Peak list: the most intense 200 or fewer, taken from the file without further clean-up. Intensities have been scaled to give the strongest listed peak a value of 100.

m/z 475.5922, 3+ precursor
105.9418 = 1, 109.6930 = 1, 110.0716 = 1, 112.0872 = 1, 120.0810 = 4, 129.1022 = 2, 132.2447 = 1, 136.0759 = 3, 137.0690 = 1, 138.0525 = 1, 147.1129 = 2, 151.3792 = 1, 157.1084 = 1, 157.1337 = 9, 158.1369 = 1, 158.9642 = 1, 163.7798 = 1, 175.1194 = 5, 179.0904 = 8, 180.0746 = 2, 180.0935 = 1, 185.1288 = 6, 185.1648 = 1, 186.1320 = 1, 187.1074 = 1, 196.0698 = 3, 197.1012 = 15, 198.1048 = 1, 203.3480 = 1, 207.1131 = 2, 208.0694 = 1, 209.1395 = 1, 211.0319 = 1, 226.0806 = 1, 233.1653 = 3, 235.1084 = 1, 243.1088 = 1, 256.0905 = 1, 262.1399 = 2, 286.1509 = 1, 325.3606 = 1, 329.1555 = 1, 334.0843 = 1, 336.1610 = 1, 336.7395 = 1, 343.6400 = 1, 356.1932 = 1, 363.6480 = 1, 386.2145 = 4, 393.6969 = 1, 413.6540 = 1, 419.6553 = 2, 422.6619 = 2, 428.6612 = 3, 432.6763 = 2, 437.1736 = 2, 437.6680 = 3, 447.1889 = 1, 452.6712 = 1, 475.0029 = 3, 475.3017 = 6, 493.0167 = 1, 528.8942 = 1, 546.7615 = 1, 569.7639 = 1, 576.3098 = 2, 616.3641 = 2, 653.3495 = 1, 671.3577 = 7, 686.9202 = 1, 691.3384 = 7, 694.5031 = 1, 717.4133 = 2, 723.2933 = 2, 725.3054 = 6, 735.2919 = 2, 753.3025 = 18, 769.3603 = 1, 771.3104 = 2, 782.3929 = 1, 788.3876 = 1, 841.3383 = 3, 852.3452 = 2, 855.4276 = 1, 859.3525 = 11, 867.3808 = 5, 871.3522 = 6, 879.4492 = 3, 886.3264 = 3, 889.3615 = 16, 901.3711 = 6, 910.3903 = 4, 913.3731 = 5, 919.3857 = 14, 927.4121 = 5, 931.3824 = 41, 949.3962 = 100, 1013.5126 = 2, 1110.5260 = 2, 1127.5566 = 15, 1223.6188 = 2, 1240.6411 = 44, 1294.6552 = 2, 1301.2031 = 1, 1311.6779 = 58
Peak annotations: 112.0872 -> Imm-R-NH3; 157.1084 -> y1-H2O; 157.1337 -> a2; 158.1369 -> a2 iso1; 175.1194 -> y1; 185.1288 -> b2; 186.1320 -> b2 iso1; 356.1932 -> int. LNQ; 386.2145 -> y3; 393.6969 -> y6 2+; 653.3495 -> y5-H2O; 671.3577 -> y5; 769.3603 -> y6-NH3; 1013.5126 -> y8; 1110.5260 -> y9-NH3; 1127.5566 -> y9; 1223.6188 -> y10-NH3; 1240.6411 -> y10; 1294.6552 -> y11-NH3; 1311.6779 -> y11
Candidates, best first: {"IALNQVDREPNR": "high, 99%"}
Mods: none; Formula: C59H101N21O20; Monoisotopic mass: 1423.7532 Da; Precursor mass error: +1.1 ppm; Cleavages seen: 8 of 11; Protein match: PepSY domain-containing protein (NVIE_013650, A0A060HG50); Species: Nitrososphaera viennensis; Precursor neutral mass: 1423.755 Da

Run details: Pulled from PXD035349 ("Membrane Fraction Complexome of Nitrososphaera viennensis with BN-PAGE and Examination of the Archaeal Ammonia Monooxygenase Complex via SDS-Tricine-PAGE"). This one is from Nitrososphaera viennensis EN76. Sample conditions: strain: EN76; material: membrane fraction; medium: freshwater medium with ammonium chloride and pyruvate; setting: continuous bioreactor culture; extract: n-dodecyl-beta-D-maltoside solubilised membrane proteins, gel bands. The peptides come from proteins digested with trypsin. Instrument for these spectra: Q Exactive HF. These are deconvoluted peaks, so an ion of higher charge, the precursor included, can appear at its 1+ m/z.